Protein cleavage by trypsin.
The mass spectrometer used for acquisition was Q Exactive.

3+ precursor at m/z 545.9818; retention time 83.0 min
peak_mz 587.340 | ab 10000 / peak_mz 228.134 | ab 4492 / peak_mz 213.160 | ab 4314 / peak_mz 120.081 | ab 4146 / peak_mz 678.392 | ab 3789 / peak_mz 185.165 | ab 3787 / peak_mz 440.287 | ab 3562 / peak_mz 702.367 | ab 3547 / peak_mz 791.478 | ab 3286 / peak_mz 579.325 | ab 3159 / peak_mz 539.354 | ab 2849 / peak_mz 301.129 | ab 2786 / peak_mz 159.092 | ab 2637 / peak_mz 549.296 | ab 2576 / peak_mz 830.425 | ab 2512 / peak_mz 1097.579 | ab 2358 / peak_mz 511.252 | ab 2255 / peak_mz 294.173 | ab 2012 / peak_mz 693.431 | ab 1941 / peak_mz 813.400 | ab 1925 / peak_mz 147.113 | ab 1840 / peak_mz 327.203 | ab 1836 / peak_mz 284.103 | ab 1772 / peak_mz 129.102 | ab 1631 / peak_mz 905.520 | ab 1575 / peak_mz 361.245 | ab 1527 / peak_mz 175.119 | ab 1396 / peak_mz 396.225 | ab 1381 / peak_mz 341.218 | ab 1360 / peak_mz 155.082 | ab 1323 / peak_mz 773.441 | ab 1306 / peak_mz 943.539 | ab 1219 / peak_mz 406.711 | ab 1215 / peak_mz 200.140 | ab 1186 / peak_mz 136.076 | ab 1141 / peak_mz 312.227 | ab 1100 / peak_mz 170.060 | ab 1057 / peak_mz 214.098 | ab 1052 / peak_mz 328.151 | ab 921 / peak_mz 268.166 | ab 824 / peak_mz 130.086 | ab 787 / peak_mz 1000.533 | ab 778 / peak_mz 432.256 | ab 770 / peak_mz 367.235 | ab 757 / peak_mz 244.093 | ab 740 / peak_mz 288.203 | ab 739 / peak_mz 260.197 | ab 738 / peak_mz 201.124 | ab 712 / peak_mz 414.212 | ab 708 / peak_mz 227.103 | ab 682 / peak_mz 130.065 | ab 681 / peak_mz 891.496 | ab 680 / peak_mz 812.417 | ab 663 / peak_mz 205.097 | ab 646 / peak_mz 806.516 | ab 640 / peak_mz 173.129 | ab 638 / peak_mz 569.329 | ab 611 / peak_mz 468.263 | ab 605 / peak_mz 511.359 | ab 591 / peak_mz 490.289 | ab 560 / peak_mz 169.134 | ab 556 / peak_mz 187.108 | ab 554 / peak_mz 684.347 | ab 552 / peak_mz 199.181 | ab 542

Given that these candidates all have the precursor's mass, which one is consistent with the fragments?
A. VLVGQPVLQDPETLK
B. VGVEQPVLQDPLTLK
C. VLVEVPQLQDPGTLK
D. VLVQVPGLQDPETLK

Selected: D, VLVQVPGLQDPETLK.

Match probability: 99%
Peak identities: {"129.102": "y1-H2O", "130.086": "y1-NH3", "147.113": "y1", "155.082": "int(PG)", "185.165": "a2", "200.140": "int(VQ-CO)", "213.160": "b2", "227.103": "int(PE)", "228.134": "int(VQ)", "244.093": "int(QD)", "260.197": "y2", "268.166": "int(PGL)", "294.173": "y5(2+)", "312.227": "b3", "327.203": "int(VQV)", "328.151": "int(PET)", "341.218": "int(LVQ)", "361.245": "y3", "367.235": "int(VPGL)", "396.225": "int(PGLQ)", "406.711": "y7-H2O(2+)", "440.287": "b4", "490.289": "y4", "511.252": "int(PGLQD)", "511.359": "a5", "539.354": "b5", "549.296": "y10(2+)", "569.329": "y5-H2O", "587.340": "y5", "693.431": "b7", "702.367": "y6", "806.516": "b8", "812.417": "y7-H2O", "813.400": "y7-NH3", "830.425": "y7", "1000.533": "y9", "1097.579": "y10"}